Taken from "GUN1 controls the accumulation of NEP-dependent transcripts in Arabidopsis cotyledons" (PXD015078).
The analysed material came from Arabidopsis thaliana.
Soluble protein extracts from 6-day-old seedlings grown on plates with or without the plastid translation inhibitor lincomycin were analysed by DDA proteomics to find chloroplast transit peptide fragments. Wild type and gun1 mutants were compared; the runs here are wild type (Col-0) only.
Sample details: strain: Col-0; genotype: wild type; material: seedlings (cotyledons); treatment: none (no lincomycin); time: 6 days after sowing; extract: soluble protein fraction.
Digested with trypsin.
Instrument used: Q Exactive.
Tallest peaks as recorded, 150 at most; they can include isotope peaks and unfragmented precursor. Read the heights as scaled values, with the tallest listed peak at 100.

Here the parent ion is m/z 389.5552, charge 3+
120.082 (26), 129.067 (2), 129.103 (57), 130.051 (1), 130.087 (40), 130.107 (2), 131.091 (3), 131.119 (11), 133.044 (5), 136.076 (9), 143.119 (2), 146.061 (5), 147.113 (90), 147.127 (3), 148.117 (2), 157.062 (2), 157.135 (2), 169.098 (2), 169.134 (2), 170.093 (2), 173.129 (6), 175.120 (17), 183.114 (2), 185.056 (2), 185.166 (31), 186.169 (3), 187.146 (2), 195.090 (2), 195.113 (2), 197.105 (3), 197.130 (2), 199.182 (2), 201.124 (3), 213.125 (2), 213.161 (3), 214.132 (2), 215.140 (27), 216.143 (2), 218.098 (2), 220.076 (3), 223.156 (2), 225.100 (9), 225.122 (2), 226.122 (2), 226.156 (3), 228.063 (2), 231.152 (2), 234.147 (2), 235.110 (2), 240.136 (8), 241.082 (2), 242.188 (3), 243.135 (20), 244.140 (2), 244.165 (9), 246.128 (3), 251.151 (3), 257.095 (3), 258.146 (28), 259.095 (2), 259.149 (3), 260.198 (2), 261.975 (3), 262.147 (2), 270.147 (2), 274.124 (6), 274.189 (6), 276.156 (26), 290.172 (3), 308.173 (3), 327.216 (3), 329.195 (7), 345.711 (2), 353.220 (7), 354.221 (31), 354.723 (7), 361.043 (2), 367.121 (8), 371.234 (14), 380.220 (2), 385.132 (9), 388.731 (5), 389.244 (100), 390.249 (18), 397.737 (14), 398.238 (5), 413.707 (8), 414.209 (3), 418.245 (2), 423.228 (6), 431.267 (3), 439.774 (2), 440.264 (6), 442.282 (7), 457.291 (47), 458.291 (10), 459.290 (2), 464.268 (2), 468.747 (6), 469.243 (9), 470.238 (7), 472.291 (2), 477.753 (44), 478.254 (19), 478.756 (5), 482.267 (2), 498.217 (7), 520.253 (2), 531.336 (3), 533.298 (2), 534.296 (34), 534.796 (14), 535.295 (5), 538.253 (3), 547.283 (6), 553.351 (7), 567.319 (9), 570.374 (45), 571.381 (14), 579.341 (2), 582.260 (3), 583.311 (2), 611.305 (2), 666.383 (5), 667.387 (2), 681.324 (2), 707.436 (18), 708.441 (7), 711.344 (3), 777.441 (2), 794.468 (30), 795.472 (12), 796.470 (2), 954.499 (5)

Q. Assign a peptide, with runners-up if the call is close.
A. VLC[+57.0215]SHLGRPK
Certainty: firm

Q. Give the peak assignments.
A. 129.103 -> y1-H2O | 130.087 -> y1-NH3 | 130.107 -> y1-H2O+i | 131.091 -> y1-NH3+i | 133.044 -> immonium C(cam) | 147.113 -> y1 | 148.117 -> y1+i | 185.166 -> a2 | 186.169 -> a2+i | 197.105 -> SH-CO internal | 213.161 -> b2 | 214.132 -> GR internal | 223.156 -> HL-CO internal | 225.100 -> SH internal | 226.156 -> y2-H2O | 244.165 -> y2 | 246.128 -> LC[+57.0215]-CO internal | 251.151 -> HL internal | 274.124 -> LC[+57.0215] internal | 308.173 -> HLG internal | 327.216 -> LGR internal | 345.711 -> y6-NH3(2+) | 354.221 -> y6(2+) | 354.723 -> y6(2+)+i | 367.121 -> C[+57.0215]SH-H2O internal | 385.132 -> C[+57.0215]SH internal | 397.737 -> y7(2+) | 398.238 -> y7(2+)+i | 440.264 -> y4-NH3 | 457.291 -> y4 | 458.291 -> y4+i | 459.290 -> y4+2i | 468.747 -> y8-H2O(2+) | 469.243 -> y8-NH3(2+) | 477.753 -> y8(2+) | 478.254 -> y8(2+)+i | 478.756 -> y8(2+)+2i | 498.217 -> LC[+57.0215]SH internal | 534.296 -> y9(2+) | 534.796 -> y9(2+)+i | 535.295 -> y9(2+)+2i | 553.351 -> y5-NH3 | 570.374 -> y5 | 571.381 -> y5+i | 707.436 -> y6 | 708.441 -> y6+i | 777.441 -> y7-NH3 | 794.468 -> y7 | 795.472 -> y7+i | 796.470 -> y7+2i | 954.499 -> y8

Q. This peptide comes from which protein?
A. Phosphoglycerate kinase 3, cytosolic (PGK3, Q9SAJ4), residues 60 to 69; the same sequence is also encoded elsewhere (other genes: 1).